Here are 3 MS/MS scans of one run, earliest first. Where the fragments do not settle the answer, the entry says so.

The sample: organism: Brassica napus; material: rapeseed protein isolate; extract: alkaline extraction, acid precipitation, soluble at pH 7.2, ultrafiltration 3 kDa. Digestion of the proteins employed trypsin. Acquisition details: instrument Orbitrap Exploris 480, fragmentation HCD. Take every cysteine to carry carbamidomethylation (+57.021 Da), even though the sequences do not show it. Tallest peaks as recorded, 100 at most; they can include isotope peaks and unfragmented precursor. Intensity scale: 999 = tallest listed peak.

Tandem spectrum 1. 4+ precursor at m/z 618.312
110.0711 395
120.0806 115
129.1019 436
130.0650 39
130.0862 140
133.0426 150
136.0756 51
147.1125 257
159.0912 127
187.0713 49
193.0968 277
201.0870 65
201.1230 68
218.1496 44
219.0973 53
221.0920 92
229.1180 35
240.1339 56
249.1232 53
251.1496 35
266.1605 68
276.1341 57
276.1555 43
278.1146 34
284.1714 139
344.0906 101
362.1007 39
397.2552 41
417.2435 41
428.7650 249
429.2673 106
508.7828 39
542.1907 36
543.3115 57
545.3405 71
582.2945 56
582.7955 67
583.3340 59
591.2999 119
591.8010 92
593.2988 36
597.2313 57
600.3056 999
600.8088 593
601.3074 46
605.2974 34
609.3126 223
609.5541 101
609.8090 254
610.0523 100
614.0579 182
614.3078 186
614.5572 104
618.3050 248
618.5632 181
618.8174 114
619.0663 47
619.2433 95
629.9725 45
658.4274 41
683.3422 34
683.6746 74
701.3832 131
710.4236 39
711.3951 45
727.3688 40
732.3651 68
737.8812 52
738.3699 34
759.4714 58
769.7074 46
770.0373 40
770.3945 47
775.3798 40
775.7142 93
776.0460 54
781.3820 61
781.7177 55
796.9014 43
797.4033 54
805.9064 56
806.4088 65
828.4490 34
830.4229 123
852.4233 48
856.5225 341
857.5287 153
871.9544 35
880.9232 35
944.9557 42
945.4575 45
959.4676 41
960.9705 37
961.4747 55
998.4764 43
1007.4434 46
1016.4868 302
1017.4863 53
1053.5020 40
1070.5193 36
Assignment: KEFQQAQHLK[Hex]ACQQWLHK
Match probability: 80%
Alternative assignments: none of these (20%)
Annotated peaks:
ion	m/z
immonium H	110.0711
immonium F	120.0806
y1-H2O	129.1019
y1-NH3	130.0862
immonium C(cam)	133.0426
y1	147.1125
immonium W	159.0912
b2-H2O	240.1339
y2-H2O	266.1605
y2	284.1714
y3	397.2552
y4	583.3340
p-NH3++++	614.0579
p-NH3++++ 13C	614.3078
p-NH3++++ 13C2	614.5572
b14+++	629.9725
y5	711.3951
b11-H2O++	727.3688
b6	732.3651
y16+++	738.3699
b17+++	775.3798
b17+++ 13C	775.7142
b17+++ 13C2	776.0460
y17+++	781.3820
y17+++ 13C	781.7177
y11-NH3++	797.4033
y11++	805.9064
y11++ 13C	806.4088
y14-NH3++	960.9705
y14-NH3++ 13C	961.4747
y8-NH3	1053.5020
y8	1070.5193

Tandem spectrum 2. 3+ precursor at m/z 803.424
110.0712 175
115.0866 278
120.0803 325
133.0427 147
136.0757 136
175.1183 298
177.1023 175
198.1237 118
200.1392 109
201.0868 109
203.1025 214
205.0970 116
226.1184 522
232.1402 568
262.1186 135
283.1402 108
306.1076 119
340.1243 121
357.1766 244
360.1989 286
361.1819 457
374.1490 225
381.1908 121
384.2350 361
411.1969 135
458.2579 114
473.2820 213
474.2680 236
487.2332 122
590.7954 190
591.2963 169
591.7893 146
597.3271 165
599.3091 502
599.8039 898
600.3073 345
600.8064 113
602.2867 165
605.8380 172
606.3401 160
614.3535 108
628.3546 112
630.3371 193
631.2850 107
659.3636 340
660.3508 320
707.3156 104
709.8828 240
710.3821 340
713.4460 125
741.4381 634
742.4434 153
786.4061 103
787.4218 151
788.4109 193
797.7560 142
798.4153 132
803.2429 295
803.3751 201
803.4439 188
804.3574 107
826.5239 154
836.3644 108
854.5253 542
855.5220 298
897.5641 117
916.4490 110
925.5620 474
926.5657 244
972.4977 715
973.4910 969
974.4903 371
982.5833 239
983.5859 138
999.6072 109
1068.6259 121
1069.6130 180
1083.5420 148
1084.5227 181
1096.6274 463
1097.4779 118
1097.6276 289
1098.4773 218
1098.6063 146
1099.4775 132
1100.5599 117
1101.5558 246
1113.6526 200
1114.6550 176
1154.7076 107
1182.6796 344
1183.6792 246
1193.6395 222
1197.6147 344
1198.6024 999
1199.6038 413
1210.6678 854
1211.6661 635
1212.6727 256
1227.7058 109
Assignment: NLRPFLLAGNNPQGQQWLQGR via the M+1 peak
Match probability: 25%
Alternative assignments: NLRPFLLAGNNPQGQ[Deamidated]QWLQGR (25%); NLRPFLLAGNNPQGQQWLQ[Deamidated]GR (10%); NLRPFLIAGNNPQGQQWLQ[Deamidated]GR (10%); none of these (30%)
Annotated peaks, taking the likeliest candidate:
ion	m/z
immonium F	120.0803
y1	175.1183
internal-PQ-CO	198.1237
a2	200.1392
internal-PQ	226.1184
y2	232.1402
internal-PQG	283.1402
y3	360.1989
b3	384.2350
internal-PQGQ	411.1969
y4	473.2820
y10-NH3++	590.7954
y10-NH3++ 13C	591.2963
b11-NH3++	597.3271
y10++	599.3091
b11++	605.8380
b11++ 13C	606.3401
b5	628.3546
y5	659.3636
b13-NH3++	709.8828
b13-NH3++ 13C	710.3821
a6	713.4460
b6	741.4381
b6 13C	742.4434
y6	787.4218
a7	826.5239
b7	854.5253
b7 13C	855.5220
a8	897.5641
b8	925.5620
b8 13C	926.5657
y8	972.4977
b9	982.5833
b9 13C	983.5859
a10	1068.6259
y9-NH3	1083.5420
b10	1096.6274
b10 13C	1097.6276
y9	1100.5599
y9 13C	1101.5558
a11	1182.6796
a11 13C	1183.6792
b11-NH3	1193.6395
y10	1197.6147
b11	1210.6678
b11 13C	1211.6661
b11 13C2	1212.6727

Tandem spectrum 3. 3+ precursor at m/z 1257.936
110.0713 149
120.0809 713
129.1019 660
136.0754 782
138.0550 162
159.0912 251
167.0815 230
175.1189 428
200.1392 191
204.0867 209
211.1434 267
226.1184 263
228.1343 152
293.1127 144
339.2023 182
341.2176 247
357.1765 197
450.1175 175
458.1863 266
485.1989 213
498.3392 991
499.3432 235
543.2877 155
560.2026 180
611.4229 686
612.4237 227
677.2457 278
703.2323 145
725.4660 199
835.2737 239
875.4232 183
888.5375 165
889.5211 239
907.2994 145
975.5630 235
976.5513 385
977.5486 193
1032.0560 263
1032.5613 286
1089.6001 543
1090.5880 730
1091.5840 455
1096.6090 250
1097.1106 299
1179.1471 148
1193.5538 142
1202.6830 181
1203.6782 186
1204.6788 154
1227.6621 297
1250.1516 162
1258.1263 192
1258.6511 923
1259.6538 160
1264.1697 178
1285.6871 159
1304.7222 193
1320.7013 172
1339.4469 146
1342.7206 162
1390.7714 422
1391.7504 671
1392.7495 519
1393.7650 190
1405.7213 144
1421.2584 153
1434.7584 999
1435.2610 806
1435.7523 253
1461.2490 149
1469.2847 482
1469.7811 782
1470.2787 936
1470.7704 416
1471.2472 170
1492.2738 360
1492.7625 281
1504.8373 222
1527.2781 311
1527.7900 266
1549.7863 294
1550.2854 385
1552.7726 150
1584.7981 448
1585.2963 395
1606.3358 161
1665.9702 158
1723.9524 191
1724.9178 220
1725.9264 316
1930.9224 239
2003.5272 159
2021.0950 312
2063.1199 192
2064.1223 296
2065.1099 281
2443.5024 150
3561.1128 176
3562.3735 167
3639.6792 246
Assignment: CTDNLDDPSNADVYKPQ[Deamidated]LGYISTLNSYDLPILR
Match probability: 55%
Alternative assignments: CTDN[Deamidated]LDDPSNADVYKPQLGYISTLNSYDLPILR (30%); none of these (15%)
The doubt is over which residue is modified.
Annotated peaks, taking the likeliest candidate:
ion	m/z
immonium Y	136.0754
y1	175.1189
internal-DNLD	458.1863
internal-PSNAD	485.1989
y4	498.3392
y4 13C	499.3432
y5	611.4229
y5 13C	612.4237
y7	889.5211
y8	976.5513
y8 13C	977.5486
y9	1090.5880
y9 13C	1091.5840
y19++	1096.6090
y19++ 13C	1097.1106
y10	1203.6782
y10 13C	1204.6788
y21++	1227.6621
y11	1304.7222
y23++	1320.7013
y12	1391.7504
y12 13C	1392.7495
y12 13C2	1393.7650
y25++	1421.2584
y26-NH3++	1461.2490
y13	1504.8373
y27++	1527.2781
y27++ 13C	1527.7900
y28++	1584.7981
y28++ 13C	1585.2963
y15	1724.9178
y15 13C	1725.9264
y18	2064.1223
y18 13C	2065.1099